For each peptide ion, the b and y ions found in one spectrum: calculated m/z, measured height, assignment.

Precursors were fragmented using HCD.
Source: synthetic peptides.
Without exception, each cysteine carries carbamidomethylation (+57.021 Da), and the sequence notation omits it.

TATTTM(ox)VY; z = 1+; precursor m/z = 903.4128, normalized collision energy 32
173.092  72.56 <b2+>
274.140  49.02 <b3+>
281.150  27.44 <y2+>
375.187  27.44 <b4+>
428.185  100.00 <y3+>
476.235  43.14 <b5+>
529.233  50.98 <y4+>
623.271  47.07 <b6+>
722.339  25.49 <b7+>

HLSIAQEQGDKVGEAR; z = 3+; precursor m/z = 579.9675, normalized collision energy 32
175.119  7.00 <y1+>
246.156  36.01 <y2+>
251.150  77.98 <b2+>
261.655  3.00 <b5++>
325.685  2.00 <b6++>
330.195  7.00 <y6++>
338.182  7.00 <b3+>
375.199  2.00 <y3+>
387.709  2.00 <y7++>
390.206  2.00 <b7++>
416.220  4.00 <y8++>
432.220  34.01 <y4+>
451.266  8.00 <b4+>
480.249  9.00 <y9++>
522.303  16.00 <b5+>
531.289  28.00 <y5+>
544.770  7.00 <y10++>
608.799  10.00 <y11++>
644.318  41.99 <y12++>
650.362  13.00 <b6+>
653.841  2.00 <b12++>
659.383  17.00 <y6+>
700.860  12.00 <y13++>
744.376  100.00 <y14++>
746.873  4.00 <b14++>
774.410  8.00 <y7+>
779.405  11.00 <b7+>
800.918  34.01 <y15++>
831.432  32.01 <y8+>
907.463  3.00 <b8+>
959.490  16.00 <y9+>
1079.512  5.00 <b10+>
1088.533  15.00 <y10+>
1216.592  6.00 <y11+>
1287.629  6.00 <y12+>

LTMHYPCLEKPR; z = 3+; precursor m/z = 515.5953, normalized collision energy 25
175.119  18.01 <y1+>
200.637  4.00 <y3++>
215.139  37.01 <b2+>
265.158  5.00 <y4++>
272.172  15.00 <y2+>
321.700  7.00 <y5++>
372.181  2.00 <b6++>
400.267  20.00 <y3+>
401.716  3.00 <y6++>
450.242  35.01 <y7++>
452.196  9.00 <b7++>
483.238  8.00 <b4+>
508.738  3.00 <b8++>
529.309  40.99 <y4+>
531.774  68.02 <y8++>
573.260  2.00 <b9++>
600.303  79.98 <y9++>
637.307  2.00 <b10++>
642.393  18.99 <y5+>
646.302  11.00 <b5+>
665.823  100.00 <y10++>
716.347  56.01 <y11++>
802.424  4.00 <y6+>
899.477  36.01 <y7+>
903.385  9.00 <b7+>
1016.469  2.00 <b8+>
1062.540  9.00 <y8+>
1145.512  3.00 <b9+>